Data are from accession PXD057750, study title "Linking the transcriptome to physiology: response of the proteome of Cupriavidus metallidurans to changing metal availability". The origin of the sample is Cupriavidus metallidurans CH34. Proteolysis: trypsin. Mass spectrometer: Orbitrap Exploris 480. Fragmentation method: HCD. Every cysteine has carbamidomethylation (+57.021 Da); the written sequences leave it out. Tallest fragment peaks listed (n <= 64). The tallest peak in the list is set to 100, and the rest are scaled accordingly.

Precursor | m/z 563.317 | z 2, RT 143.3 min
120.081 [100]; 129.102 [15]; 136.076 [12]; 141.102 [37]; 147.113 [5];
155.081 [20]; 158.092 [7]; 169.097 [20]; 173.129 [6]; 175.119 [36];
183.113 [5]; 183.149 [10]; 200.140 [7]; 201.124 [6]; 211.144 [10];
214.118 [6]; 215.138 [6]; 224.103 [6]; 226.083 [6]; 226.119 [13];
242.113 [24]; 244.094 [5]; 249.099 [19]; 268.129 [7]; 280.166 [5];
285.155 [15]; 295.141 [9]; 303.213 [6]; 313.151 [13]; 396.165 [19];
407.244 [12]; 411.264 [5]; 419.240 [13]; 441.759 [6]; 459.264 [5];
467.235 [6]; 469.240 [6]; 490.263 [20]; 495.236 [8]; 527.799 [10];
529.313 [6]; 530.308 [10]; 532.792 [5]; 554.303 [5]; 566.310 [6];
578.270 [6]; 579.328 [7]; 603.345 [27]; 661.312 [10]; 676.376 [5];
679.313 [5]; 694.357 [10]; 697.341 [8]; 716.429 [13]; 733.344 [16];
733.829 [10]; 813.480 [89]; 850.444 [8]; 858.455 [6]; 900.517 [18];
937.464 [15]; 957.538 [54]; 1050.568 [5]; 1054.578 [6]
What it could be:
  APGSPLLSVER | 99%
Elemental formula: C49H84N14O16 | Bond coverage: 8 of 10 | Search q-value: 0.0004 | From protein: Transcriptional regulator, GntR-family (Rmet_2488, Q1LKG1) | Position in protein: 245-255 | Measured neutral mass: 1124.619 Da | Peptide ends: one end was not made by the enzyme | Order taken from the database: S8-E10
Annotation:
| m/z | ion |
|---|---|
| 813.48 | y7 |
| 957.54 | y9 |
| 141.10 | a2 |
| 175.12 | y1 |
| 603.35 | y5 |
| 242.11 | internal PGS |
| 155.08 | internal PG |
| 490.26 | y4 |
| 169.10 | b2 |
| 900.52 | y8 |
| 285.16 | a4 |
| 313.15 | b4 |
| 716.43 | y6 |
| 226.12 | b3 |
| 407.24 | y7++ |
| 183.15 | internal PL-CO |
| 211.14 | internal PL |
| 527.80 | y10++ |
| 295.14 | b4-H2O |
| 158.09 | y1-NH3 |
| 201.12 | internal LS |
| 1054.58 | y10 |
| 173.13 | internal LS-CO |
| 441.76 | y8-H2O++ |
| 224.10 | internal PGS-H2O |
| 183.11 | internal LS-H2O |